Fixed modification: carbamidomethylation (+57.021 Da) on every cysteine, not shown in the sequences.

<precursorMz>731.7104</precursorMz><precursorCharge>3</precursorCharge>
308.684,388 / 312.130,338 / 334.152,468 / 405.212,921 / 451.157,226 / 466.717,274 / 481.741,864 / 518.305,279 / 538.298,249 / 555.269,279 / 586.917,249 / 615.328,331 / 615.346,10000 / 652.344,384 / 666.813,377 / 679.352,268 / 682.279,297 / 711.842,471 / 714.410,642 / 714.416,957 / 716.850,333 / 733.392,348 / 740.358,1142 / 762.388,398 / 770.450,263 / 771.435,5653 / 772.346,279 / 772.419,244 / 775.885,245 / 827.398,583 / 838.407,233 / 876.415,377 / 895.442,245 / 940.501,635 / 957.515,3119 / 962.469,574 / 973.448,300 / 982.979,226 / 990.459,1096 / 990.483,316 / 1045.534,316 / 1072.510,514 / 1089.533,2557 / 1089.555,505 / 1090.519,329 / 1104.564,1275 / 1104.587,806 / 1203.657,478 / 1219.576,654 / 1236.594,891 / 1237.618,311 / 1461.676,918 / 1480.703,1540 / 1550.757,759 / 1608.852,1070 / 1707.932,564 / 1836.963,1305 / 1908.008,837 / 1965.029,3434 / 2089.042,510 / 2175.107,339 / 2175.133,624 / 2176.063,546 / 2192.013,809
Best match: NN(+0.98)GAQVNKYVFWGVPITQ(+0.98)R
How sure: likely
Other contenders: NNGAQ(+0.98)VNKYVFWGVPITQ(+0.98)R - long shot
The fragments leave the site open.
Peaks accounted for (top candidate): 615.346 y5, 771.435 y7, 957.515 y8, 1089.533 b10, 740.358 b13(2+), 990.459 b9, 1608.852 y13, 714.416 y6, 405.212 y3, 1461.676 b13-18, 1236.594 b11, 1104.587 y9, 1219.576 b11-17, 940.501 y8-17, 827.398 b8, 962.469 a9, 1707.932 y14, 1072.510 b10-17, 1203.657 y10, 711.842 b12(2+), 334.152 int(FW), 973.448 b9-17, 682.279 b7-17, 538.298 int(KYVF), 838.407 b15(2+)

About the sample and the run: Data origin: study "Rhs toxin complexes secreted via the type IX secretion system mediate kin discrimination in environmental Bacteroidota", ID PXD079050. The sample derives from Chryseobacterium nematophagum. Conditions of this sample: material: culture supernatant (secreted proteins); genotype: wild type; time: overnight culture; extract: TCA precipitation. The proteins underwent trypsin digestion. The mass spectrometer used for acquisition was timsTOF HT.